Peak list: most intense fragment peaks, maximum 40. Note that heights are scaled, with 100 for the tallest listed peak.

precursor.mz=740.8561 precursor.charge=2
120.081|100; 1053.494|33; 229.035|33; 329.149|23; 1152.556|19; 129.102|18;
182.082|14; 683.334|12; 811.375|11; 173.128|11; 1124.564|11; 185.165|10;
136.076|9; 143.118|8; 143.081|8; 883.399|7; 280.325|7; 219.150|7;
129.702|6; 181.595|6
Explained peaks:
- 182.082: y1
- 329.149: y2
- 683.334: b6
- 1053.494: b10
- 1152.556: b11
- 143.118: a2
- 1124.564: a11
- 120.081: F immonium
- 136.076: Y immonium
Peptide: GLPHMFQQGGVFY 0.90
Modified residues: none
Molecular formula: C70H97N17O17S
Theoretical neutral mass: 1479.6969 Da
Explained intensity: 65%
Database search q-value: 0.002
Protein: Deubiquitinating protein VCPIP1 (VCPIP1, Q96JH7)
Residues: 913-925
Residues the ladder does not order: G1-F6, Q7-G10

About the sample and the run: Taxon: Homo sapiens. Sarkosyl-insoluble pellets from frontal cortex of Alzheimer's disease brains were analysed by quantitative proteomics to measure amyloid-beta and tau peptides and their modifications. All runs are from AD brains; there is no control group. Sample conditions: material: frontal cortex; clinical group: Alzheimer's disease. Enzyme: trypsin. Measured on Orbitrap Eclipse (HCD).